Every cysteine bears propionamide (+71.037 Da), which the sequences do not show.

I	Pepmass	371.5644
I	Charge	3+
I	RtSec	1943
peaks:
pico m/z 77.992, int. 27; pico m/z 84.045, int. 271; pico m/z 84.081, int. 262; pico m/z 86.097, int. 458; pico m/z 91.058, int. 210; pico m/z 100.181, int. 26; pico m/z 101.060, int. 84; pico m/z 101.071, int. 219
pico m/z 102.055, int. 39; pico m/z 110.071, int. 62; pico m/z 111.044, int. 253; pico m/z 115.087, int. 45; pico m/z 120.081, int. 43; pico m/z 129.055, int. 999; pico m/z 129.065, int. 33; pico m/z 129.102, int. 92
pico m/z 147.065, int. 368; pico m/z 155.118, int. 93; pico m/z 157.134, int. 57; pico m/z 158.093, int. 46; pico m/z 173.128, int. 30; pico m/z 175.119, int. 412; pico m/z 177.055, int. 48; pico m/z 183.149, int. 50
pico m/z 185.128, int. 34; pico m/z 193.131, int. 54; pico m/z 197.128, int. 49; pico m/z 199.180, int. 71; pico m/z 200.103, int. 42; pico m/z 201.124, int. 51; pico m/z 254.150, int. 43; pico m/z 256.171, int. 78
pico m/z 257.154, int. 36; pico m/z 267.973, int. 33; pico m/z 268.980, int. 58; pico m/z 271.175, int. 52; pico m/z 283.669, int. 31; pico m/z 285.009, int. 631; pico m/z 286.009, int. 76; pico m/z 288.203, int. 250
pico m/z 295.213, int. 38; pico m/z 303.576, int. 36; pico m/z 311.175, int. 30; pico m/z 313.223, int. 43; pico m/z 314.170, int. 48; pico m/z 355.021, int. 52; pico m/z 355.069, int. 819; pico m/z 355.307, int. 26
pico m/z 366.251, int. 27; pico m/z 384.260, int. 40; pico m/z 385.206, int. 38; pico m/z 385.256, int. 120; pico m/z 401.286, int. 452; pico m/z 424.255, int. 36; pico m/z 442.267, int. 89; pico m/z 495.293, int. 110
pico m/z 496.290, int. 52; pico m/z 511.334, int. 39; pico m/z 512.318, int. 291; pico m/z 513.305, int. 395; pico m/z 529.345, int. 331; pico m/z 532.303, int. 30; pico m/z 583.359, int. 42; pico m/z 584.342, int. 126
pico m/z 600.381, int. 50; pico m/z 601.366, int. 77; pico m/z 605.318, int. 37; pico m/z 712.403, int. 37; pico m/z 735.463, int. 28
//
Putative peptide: KALEAAQLIR
Confidence: 0.99
Molecular formula: C49H89N15O14 | Monoisotopic mass: 1111.6713 Da | Mass error: +0.0 ppm | Matched intensity: 46% | Cleavages seen: 7 of 9 | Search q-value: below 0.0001 | Organism: Bos taurus | Measured neutral mass: 1111.671 Da
Identified fragments: 175.119 [y1], 288.203 [y2], 401.286 [y3], 529.345 [y4], 600.381 [y5], 313.223 [b3], 442.267 [b4], 513.305 [b5], 257.154 [b5^2+], 584.342 [b6], 712.403 [b7], 158.093 [y1-17], 271.175 [y2-17], 384.260 [y3-17], 511.334 [y4-18], 512.318 [y4-17], 583.359 [y5-17], 295.213 [b3-18], 424.255 [b4-18], 495.293 [b5-18], 283.669 [b6-18^2+], 314.170 [int ALE], 385.206 [int ALEA], 84.045 [imm(E-18)], 84.081 [imm(K-17)], 86.097 [imm(L/I)], 101.071 [imm(Q)], 102.055 [imm(E)]

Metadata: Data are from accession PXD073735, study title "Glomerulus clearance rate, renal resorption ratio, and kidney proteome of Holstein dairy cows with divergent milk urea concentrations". Species: Bos taurus. Conditions of this sample: strain: German Holstein; material: kidney cortex and medulla; medium: total mixed ration, 15% crude protein. Enzyme used for proteolysis: trypsin. Recorded on Q Exactive HF.